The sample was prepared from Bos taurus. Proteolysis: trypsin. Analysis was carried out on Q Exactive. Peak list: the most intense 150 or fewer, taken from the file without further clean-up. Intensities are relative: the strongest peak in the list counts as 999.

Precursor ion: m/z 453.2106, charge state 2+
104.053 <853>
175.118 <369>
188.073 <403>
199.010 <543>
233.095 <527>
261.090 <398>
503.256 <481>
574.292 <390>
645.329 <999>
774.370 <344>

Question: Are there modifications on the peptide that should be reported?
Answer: No, nothing to report.

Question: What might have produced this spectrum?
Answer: MEAAGAAER
How sure: 0.95

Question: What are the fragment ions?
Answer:
m/z 645.329: y7+
m/z 104.053: imm. M
m/z 233.095: a2+
m/z 503.256: y5+
m/z 261.090: b2+
m/z 574.292: y6+
m/z 175.118: y1+
m/z 774.370: y8+